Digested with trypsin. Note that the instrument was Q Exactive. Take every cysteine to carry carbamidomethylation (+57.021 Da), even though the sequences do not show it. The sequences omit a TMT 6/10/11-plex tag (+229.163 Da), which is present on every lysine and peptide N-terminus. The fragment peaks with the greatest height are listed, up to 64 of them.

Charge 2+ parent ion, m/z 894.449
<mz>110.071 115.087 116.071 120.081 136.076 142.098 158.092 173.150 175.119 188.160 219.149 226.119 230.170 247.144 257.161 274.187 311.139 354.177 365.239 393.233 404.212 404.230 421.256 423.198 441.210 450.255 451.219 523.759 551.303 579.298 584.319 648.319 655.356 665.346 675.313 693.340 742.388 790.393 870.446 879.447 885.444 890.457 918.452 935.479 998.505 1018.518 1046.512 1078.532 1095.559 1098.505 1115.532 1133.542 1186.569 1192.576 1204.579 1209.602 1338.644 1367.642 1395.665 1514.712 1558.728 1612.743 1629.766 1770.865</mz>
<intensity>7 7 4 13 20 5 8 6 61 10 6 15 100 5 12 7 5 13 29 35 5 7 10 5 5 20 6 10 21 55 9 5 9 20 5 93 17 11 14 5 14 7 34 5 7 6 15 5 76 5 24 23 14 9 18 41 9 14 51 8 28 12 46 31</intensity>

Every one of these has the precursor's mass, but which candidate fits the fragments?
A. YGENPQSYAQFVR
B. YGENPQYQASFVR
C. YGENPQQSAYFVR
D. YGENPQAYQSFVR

YGENPQQSAYFVR, candidate C. Matches among the b and y ions: 17 for A, 17 for B, 23 for C and 17 for D.

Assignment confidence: 99%
Peak assignments: 120.081: imm(F), 136.076: imm(Y), 158.092: y1-NH3, 175.119: y1, 219.149: int FV-CO, 226.119: int PQ, 230.170: tag ion, 247.144: int FV, 257.161: y2-NH3, 274.187: y2, 311.139: int YF, 354.177: int PQQ, 365.239: a1, 393.233: b1, 404.230: y3-NH3, 421.256: y3, 441.210: int PQQS, 450.255: b2, 551.303: a3, 579.298: b3, 584.319: y4, 655.356: y5, 665.346: a4, 675.313: int PQQSAY, 693.340: b4, 742.388: y6, 790.393: b5, 870.446: y7, 885.444: precursor-H2O^2, 890.457: a6, 918.452: b6, 998.505: y8, 1018.518: a7, 1046.512: b7, 1078.532: y9-NH3, 1095.559: y9, 1115.532: b8-H2O, 1133.542: b8, 1186.569: b9-H2O, 1192.576: y10-NH3, 1204.579: b9, 1209.602: y10, 1338.644: y11, 1367.642: b10, 1395.665: y12, 1514.712: b11